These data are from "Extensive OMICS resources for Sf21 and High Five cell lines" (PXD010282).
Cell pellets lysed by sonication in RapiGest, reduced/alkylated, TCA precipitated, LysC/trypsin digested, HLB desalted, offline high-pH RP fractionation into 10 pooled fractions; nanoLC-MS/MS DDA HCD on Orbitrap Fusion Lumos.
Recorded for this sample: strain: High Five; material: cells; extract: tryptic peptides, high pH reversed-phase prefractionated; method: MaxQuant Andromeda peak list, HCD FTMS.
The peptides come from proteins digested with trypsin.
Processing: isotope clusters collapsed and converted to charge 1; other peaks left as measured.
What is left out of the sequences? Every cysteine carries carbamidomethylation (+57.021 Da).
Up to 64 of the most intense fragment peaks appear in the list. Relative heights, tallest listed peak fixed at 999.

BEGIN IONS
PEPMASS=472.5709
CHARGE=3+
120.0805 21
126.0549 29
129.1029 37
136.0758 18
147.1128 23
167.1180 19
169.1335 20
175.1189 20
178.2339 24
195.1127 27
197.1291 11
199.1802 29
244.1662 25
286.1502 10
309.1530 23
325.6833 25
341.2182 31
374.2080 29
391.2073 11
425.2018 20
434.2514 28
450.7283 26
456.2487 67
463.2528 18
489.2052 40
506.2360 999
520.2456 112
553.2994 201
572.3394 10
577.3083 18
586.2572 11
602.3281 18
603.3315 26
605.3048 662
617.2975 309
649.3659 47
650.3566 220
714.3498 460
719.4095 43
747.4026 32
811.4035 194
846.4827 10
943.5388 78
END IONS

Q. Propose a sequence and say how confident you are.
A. RSFDVPPPPM[Oxidation]EK
Reliability: 0.99
Lower-ranked matches: none found

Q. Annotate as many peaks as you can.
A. 120.0805 [immonium F] | 129.1029 [y1-H2O+] | 147.1128 [y1+] | 167.1180 [internal PP-CO] | 169.1335 [internal VP-CO] | 195.1127 [internal PP] | 197.1291 [internal VP] | 309.1530 [y5++] | 391.2073 [b3+] | 456.2487 [y4-CH4SO+] | 489.2052 [b4-NH3+] | 506.2360 [b4+] | 520.2456 [y4+] | 553.2994 [y5-CH4SO+] | 577.3083 [a5+] | 605.3048 [b5+] | 617.2975 [y5+] | 714.3498 [y6+] | 747.4026 [y7-CH4SO+] | 811.4035 [y7+]

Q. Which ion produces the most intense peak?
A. m/z 506.2360: b4+, the first 4 residues (RSFD), charge 1+.

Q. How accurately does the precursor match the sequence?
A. We calculate m/z 472.5711, so the error is -0.4 ppm.

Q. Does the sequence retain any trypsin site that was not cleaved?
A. The count is 1, after R1.

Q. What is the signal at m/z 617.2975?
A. The peak at m/z 617.2975 is assigned to y5+, which represents the last 5 residues (PPMEK), charge 1+.